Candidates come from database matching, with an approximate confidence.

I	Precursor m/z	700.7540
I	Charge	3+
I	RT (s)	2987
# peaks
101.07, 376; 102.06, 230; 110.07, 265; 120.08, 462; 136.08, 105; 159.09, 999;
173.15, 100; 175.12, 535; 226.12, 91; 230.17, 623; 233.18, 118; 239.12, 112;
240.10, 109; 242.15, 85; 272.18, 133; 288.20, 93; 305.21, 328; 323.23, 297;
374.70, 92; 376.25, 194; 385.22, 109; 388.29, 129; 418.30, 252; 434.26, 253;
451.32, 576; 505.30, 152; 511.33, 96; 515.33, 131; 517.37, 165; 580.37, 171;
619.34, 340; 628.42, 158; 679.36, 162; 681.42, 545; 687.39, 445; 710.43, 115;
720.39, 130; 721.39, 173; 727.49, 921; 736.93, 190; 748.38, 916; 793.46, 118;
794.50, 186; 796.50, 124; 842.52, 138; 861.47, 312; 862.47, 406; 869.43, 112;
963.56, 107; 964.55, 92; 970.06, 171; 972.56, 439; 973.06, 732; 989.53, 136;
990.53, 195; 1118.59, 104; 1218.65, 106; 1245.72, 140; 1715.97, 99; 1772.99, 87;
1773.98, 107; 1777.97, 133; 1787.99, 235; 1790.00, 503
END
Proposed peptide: (+304.21)-ASSEFK(+304.21)DVLLNLR
Reliability: high
Mods: a TMTpro tag on the N-terminus and a TMTpro tag on K6
Chemical formula: C82[13C]14H160N20[15N]4O27
Theoretical neutral mass: 2099.2236 Da
Bonds covered: 8 of 12
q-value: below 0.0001
Protein match: Wolframin (Wfs1, P56695)
Species: Mus musculus
Peak annotations:
102.06	immonium E
120.08	immonium F
175.12	y1
288.20	y2
305.21	tag ion
376.25	b1
385.22	y3-17
515.33	y4
628.42	y5
679.36	b4
687.39	b7^2
727.49	y6
736.93	b8^2
793.46	b9^2
842.52	y7
963.56	b12^2
Probably mixed in: (+304.21)-EANELQQWITEK(+304.21), charge 3, m/z 699.72; its peaks: y1 451.32, b2 505.30, y2 580.37, b3 619.34, y3 681.42, b4 748.38, y4 794.50, b5 861.47, b6 989.53

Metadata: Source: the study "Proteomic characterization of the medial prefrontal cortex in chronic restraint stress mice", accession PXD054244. The sample was obtained from Mus musculus. Sample conditions: material: medial prefrontal cortex. For digestion, trypsin was used. MS instrument: Orbitrap Fusion Lumos.